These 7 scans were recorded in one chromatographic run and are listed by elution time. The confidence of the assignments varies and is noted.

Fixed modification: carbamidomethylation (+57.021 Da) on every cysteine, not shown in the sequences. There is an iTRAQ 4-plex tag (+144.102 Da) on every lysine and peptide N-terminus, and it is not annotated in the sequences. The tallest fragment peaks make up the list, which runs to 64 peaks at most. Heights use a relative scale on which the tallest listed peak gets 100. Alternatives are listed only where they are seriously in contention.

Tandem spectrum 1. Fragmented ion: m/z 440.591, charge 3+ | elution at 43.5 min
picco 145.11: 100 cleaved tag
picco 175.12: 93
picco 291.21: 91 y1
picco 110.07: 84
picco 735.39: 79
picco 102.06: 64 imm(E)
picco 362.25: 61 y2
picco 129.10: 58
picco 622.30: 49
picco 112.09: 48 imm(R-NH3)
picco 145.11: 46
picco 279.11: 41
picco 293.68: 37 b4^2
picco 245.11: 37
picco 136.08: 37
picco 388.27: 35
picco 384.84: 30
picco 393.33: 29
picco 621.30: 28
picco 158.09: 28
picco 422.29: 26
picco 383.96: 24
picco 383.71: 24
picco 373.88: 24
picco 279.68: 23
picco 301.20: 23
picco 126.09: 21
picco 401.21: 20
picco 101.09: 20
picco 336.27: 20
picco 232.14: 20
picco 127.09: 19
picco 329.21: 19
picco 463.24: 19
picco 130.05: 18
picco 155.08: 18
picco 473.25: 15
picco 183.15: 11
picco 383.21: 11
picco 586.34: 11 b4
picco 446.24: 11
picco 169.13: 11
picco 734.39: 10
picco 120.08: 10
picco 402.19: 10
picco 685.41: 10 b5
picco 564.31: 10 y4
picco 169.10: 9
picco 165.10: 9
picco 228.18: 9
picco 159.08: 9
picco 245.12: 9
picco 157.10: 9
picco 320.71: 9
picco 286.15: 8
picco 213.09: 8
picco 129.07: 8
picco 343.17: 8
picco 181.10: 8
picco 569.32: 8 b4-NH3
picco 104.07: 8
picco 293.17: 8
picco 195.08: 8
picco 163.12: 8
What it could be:
1. VRGEVASDAK, 90%
Intensity explained: 26%
Bonds covered: 5 of 9
Species: Mus musculus

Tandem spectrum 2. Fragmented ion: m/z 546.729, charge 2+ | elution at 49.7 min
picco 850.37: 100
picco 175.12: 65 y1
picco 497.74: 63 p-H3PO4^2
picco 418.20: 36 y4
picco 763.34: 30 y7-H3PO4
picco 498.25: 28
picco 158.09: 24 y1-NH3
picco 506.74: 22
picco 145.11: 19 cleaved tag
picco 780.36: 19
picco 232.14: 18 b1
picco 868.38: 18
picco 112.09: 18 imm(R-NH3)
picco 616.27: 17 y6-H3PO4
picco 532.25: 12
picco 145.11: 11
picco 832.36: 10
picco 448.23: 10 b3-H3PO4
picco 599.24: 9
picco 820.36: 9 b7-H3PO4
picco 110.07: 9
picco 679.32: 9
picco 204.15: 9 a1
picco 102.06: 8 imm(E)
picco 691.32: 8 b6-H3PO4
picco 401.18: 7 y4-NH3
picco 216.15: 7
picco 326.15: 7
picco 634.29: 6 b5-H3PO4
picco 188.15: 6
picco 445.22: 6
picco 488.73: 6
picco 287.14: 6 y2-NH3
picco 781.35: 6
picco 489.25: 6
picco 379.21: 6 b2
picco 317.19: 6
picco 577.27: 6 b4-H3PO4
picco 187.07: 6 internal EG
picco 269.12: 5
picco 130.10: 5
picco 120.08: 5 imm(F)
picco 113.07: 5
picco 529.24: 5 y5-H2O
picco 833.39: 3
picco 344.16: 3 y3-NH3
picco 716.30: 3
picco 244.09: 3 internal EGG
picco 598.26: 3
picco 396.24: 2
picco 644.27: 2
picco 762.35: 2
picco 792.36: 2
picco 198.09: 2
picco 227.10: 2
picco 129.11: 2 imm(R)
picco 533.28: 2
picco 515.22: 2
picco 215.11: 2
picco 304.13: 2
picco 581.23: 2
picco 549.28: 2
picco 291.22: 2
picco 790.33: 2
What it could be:
1. SFS(ph)EGGER, 99%
Intensity explained: 53%
Bonds covered: 4 of 7
Species: Mus musculus

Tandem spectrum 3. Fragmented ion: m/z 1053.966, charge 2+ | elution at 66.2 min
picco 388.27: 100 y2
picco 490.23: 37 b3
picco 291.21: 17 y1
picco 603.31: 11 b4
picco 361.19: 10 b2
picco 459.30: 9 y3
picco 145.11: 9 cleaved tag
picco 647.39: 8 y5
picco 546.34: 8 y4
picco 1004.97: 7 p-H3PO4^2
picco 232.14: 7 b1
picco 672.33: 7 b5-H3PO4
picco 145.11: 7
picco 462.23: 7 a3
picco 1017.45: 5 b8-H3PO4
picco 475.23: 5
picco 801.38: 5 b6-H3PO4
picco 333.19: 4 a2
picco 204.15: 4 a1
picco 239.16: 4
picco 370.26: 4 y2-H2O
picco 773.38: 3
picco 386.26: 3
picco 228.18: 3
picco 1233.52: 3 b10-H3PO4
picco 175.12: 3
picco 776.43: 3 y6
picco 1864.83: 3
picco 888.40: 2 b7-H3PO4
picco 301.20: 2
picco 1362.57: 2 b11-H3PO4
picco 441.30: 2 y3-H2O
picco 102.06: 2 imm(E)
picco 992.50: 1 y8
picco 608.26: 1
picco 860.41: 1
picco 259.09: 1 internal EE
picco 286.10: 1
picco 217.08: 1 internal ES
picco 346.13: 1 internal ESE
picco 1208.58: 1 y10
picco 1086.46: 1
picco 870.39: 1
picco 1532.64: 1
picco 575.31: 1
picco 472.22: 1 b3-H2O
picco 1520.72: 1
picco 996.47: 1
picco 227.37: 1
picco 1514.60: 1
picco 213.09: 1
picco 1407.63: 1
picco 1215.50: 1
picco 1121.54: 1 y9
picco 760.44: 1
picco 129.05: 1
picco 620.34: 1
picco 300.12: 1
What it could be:
1. SEEIS(ph)ESESEETSAPK, 98%
Intensity explained: 84%
Bonds covered: 13 of 15
Species: Mus musculus

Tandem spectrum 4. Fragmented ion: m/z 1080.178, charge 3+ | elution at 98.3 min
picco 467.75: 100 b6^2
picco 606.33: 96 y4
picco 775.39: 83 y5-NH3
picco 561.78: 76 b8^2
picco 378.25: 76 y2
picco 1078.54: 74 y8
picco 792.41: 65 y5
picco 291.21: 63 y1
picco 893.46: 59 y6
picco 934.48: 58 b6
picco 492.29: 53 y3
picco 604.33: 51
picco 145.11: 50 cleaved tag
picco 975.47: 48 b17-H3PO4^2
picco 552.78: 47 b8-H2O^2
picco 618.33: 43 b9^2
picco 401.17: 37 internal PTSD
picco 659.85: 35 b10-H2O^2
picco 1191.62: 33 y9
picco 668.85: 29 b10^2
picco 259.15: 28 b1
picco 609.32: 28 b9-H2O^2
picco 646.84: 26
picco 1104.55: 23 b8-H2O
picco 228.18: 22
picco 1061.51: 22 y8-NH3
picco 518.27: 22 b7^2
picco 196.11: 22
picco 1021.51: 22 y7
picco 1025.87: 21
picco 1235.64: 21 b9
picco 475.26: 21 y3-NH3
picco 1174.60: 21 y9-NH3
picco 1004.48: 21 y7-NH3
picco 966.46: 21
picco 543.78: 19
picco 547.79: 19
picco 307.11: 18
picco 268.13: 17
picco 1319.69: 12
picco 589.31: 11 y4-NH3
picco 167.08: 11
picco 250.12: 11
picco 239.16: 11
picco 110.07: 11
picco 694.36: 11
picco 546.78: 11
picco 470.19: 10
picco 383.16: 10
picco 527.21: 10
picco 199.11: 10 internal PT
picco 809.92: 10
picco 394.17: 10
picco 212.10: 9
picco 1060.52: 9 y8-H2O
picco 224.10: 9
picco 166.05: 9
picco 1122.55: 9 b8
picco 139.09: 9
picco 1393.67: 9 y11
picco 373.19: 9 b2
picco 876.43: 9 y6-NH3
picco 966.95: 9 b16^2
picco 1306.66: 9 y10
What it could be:
1. NNSSKDTSLTSGS(ph)PTSDLGQTWNNSK, 80%
2. NNSSKDTSLTS(ph)GSPTSDLGQTWNNSK, 10%
Positional isomers that this scan does not fully resolve.
Species: Mus musculus

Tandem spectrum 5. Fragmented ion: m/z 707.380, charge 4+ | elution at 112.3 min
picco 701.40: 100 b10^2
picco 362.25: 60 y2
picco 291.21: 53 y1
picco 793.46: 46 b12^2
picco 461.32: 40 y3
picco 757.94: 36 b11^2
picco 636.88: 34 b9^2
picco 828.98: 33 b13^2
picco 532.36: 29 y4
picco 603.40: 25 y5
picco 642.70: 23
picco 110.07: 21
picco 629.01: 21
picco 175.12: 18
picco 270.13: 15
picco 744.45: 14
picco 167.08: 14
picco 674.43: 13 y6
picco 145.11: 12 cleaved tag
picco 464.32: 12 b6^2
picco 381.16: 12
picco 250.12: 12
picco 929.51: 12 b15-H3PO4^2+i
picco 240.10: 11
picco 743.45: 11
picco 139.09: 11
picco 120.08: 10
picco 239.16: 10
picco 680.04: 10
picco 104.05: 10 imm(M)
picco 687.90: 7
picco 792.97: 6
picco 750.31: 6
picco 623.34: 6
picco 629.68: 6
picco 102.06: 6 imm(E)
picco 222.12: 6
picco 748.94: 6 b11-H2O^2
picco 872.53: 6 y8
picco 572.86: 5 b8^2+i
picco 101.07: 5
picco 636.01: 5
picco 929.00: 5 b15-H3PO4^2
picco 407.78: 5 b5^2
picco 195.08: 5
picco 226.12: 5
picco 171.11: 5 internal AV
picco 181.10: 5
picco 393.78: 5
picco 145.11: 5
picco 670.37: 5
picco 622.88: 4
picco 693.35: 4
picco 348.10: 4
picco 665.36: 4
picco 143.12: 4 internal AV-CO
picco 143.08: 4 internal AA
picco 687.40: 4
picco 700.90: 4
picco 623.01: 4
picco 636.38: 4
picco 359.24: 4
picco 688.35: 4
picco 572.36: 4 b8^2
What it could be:
1. RKGAILSEEELAAMS(ph)PTAAAVAK, 90%
Intensity explained: 63%
Bonds covered: 15 of 22
Species: Mus musculus

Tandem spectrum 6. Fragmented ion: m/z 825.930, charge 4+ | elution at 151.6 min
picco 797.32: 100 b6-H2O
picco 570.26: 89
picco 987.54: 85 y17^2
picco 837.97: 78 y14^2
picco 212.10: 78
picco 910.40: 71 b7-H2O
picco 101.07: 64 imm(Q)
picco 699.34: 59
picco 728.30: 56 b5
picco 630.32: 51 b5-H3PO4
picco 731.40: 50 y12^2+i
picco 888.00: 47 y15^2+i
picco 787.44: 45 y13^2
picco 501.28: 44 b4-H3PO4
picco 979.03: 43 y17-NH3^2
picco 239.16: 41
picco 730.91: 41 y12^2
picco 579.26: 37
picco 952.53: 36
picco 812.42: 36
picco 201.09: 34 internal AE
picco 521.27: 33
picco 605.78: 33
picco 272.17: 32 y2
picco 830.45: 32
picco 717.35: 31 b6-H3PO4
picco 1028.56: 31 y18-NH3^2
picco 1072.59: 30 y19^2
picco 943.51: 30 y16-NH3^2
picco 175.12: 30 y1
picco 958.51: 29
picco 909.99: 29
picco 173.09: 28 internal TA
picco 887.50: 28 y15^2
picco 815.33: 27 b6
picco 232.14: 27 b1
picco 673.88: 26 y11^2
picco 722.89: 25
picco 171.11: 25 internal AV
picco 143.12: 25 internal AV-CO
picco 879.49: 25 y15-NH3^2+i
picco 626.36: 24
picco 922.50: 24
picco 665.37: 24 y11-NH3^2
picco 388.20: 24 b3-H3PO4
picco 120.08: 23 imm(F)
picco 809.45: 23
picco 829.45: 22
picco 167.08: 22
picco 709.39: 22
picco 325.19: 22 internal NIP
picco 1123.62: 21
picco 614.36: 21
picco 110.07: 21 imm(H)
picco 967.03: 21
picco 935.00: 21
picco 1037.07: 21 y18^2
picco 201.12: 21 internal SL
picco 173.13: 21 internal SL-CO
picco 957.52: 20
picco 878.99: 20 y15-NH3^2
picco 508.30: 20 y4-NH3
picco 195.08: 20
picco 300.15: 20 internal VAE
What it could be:
1. SS(ph)SLESLQTAVAEVTLNGNIPFHRPRPR, 50%
2. SSS(ph)LESLQTAVAEVTLNGNIPFHRPRPR, 45%
Positional isomers that this scan does not fully resolve.
Species: Mus musculus

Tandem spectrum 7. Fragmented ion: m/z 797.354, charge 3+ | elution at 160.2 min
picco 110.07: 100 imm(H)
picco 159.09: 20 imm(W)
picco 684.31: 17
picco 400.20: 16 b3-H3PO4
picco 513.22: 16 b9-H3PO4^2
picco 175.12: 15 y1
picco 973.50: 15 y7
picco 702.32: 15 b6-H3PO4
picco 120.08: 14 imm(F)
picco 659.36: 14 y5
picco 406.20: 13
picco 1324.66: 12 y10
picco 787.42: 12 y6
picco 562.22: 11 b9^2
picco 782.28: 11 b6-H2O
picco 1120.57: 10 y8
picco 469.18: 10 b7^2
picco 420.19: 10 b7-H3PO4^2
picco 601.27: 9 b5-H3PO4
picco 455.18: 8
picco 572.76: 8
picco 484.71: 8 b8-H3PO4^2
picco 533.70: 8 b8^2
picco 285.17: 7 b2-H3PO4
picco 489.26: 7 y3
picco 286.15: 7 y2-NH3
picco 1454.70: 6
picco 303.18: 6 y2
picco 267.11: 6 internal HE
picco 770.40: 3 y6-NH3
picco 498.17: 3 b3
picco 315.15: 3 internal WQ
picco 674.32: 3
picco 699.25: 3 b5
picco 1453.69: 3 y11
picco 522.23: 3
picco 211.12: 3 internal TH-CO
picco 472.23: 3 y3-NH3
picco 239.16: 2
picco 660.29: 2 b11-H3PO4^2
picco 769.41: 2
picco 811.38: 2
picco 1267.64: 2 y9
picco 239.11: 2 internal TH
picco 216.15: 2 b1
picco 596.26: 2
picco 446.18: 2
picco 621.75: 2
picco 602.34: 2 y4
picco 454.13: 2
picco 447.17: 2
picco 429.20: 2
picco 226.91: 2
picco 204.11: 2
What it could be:
1. AS(ph)DSNTHEGFFWQGLWQR, 99%
Intensity explained: 83%
Bonds covered: 14 of 17
Species: Mus musculus

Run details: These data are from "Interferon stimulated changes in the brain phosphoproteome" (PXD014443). In terms of species, the sample is from Mus musculus. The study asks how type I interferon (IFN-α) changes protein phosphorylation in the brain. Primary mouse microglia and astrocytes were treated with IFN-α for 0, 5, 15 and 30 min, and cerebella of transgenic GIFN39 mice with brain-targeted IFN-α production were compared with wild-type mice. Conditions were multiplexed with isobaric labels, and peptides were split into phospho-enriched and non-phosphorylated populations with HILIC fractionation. Recorded for this sample: material: primary astrocytes; extract: singly phosphorylated peptides; fraction: 2. Enzymatic digestion was performed using trypsin. Tandem mass spectra were obtained on Q Exactive.